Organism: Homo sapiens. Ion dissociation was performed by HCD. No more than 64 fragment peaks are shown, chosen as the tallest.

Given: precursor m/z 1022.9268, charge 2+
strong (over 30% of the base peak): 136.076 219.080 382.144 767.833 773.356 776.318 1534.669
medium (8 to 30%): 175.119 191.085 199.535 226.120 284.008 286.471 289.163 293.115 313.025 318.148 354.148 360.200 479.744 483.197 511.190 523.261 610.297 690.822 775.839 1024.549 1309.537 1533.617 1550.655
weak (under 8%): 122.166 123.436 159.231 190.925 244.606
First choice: M[Oxidation]AYEPQGGSGYDYSYAGGR (0.99)
Modified residues: oxidation on M1
Calculated mass: 2043.8269 Da
Error: +6.0 ppm
Matched intensity: 74%
Bond coverage: 10 of 18
Taxon: Homo sapiens
Neutral mass: 2043.839 Da
Ions assigned:
175.12	y1
289.16	y3
360.20	y4
523.26	y5
610.30	y6
773.36	y7
1309.54	y13
1534.67	y15
767.83	y15^2+
219.08	b2
382.14	b3
511.19	b4
318.15	b3-CH4SO
191.09	a2
354.15	a3
226.12	internal PQ
293.12	internal YE
136.08	immonium Y